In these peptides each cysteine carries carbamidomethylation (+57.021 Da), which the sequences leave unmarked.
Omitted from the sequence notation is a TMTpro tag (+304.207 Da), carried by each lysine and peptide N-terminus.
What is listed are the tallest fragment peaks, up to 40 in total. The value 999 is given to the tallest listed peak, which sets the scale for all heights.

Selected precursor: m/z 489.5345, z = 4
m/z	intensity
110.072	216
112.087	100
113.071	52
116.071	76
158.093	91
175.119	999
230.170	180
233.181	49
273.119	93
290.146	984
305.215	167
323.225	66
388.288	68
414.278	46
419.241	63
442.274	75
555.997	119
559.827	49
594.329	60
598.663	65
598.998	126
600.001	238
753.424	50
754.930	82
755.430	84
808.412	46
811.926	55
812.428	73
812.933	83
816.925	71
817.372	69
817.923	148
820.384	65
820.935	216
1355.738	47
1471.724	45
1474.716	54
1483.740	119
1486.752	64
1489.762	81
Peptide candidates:
  HKEDKDDR	98%
Modified residues: only the fixed ones | Formula: C65[13C]21H142N18[15N]6O26 | Monoisotopic mass: 1954.1054 Da | Bonds covered: 4 of 7 | Protein: Pre-mRNA-splicing factor 38B (PRPF38B, Q5VTL8) | Organism: Homo sapiens | Neutral mass: 1954.109 Da
Assignments: 175.119: y(1), 290.146: y(2), 419.241: y(4)++, 442.274: b(1), 559.827: b(4)++, 555.997: b(6)+++, 158.093: y(1)-NH3, 273.119: y(2)-NH3, 414.278: a(1), 110.072: Imm-H, 112.087: Imm-R-NH3, 305.215: cleaved tag

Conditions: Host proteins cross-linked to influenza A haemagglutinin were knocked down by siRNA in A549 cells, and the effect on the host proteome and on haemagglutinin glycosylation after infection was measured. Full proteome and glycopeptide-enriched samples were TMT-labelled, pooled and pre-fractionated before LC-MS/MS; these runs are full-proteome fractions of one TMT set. Sample details: organism: Homo sapiens; influenza A virus; strain: A549; material: cells; fraction: F14. Cleaved with trypsin. Peptide fragmentation: HCD.